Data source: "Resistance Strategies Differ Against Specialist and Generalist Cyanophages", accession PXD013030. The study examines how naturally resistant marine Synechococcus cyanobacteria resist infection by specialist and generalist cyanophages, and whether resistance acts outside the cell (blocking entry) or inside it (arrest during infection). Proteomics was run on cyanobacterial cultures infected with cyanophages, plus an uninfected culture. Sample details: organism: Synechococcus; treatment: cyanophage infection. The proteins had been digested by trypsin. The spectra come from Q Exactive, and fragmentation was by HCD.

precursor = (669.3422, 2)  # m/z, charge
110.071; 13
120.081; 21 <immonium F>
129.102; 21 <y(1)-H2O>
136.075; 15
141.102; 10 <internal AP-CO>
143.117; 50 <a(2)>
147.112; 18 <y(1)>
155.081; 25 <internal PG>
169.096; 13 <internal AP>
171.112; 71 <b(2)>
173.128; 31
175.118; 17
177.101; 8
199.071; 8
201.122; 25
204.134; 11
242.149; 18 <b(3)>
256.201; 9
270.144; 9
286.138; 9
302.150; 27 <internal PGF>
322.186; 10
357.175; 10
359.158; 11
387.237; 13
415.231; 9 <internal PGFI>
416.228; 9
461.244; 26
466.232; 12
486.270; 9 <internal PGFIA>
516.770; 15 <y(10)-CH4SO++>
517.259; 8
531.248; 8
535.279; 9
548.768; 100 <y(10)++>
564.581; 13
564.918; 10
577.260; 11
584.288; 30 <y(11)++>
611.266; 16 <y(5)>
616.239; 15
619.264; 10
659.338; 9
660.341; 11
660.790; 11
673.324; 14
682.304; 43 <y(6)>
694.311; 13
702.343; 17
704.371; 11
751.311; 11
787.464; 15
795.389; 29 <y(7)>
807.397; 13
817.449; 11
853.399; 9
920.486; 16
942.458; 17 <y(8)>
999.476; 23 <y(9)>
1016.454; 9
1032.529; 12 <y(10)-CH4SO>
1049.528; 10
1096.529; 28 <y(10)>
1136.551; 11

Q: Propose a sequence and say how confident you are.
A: AVAPGFIATDM(ox)TK
Conf.: very strong, 99%
Runners-up: none

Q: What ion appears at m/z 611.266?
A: At m/z 611.266: y(5), corresponding to the last 5 residues (TDMTK), charge 1+.

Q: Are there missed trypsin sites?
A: Zero.

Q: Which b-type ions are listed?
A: b2 and b3.